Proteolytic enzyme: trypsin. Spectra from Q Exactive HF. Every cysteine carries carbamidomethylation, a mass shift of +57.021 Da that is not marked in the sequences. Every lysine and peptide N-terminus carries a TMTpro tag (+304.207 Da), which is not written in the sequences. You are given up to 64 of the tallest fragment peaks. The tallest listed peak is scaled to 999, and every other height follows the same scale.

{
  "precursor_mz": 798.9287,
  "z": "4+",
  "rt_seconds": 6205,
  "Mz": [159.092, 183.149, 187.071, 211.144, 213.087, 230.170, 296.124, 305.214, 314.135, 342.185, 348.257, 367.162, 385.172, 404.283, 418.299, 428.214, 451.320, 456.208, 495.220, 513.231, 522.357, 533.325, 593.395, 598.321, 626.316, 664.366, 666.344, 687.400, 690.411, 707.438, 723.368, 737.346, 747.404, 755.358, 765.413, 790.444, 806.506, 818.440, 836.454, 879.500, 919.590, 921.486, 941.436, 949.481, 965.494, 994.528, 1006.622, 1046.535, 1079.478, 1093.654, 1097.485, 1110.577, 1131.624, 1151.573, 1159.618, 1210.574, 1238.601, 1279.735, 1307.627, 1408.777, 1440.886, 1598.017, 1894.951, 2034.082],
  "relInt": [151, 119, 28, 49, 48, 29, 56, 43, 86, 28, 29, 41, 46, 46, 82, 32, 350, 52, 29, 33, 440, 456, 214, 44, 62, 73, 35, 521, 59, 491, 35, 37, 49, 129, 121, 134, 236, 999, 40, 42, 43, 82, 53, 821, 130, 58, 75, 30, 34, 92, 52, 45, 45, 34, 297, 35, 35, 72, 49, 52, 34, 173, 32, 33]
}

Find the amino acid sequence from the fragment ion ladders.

With m/z 798.9287 and charge 4+, the precursor has a neutral mass of 3191.686 Da.

y series | from C-terminus | start H2O + H+ (19.018):
y1 451.320: +432.302 = K(+304.21)
y2 522.357: +71.037 = A
y3 593.395: +71.038 = A
y4 707.438: +114.043 = N
y5 806.506: +99.068 = V
y6 919.590: +113.084 = L/I
y7 1006.622: +87.032 = S
y8 1093.654: +87.032 = S
y9 1279.735: +186.081 = W
y10 1408.777: +129.042 = E
y? 2034.082: +625.305 = a stretch of undetermined residues
MH+ - last y ion: 1158.61 = a stretch of undetermined residues

Reading the b ions from the N-terminus, with a proton (1.007) as the start:
b1 418.299: +417.292 = L/I with the terminal +304.21
b2 533.325: +115.026 = D
b4 687.400: +154.075 = a gap, perhaps G + P
b5 818.440: +131.040 = M
b6 949.481: +131.041 = M
b7 1046.535: +97.054 = P
b8 1159.618: +113.083 = L/I

Combined: LD<gap 154.075>MMPL<gap 625.305>EWSSLVNAAK. These steps give only the mass of each gap. I and L are not distinguished.

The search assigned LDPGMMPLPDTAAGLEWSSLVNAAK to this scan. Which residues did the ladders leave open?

PG accounts for the 154.075 gap (calc. 154.074).
PDTAAGL accounts for the 625.305 gap (calc. 625.307).
Its calculated mass is 3191.686 Da, and the precursor gives 3191.686.

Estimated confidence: almost certain, 99%
Ion assignments: y1 451.32; y2 522.36; y3 593.40; y4 707.44; y5 806.51; y6 919.59; y7 1006.62; y8 1093.65; y9 1279.74; y10 1408.78; y17 2034.08; b1 418.30; b2 533.33; b4 687.40; b5 818.44; b6 949.48; b7 1046.54; b8 1159.62; y4-NH3 690.41; a5 790.44; a6 921.49; a8 1131.62; PL-CO internal 183.15; PL internal 211.14; DP internal 213.09; PDT-H2O internal 296.12; PDT internal 314.14; MPL internal 342.19; PDTA internal 385.17; PDTAA internal 456.21; PDTAAG internal 513.23; Imm-W 159.09; whole tag 305.21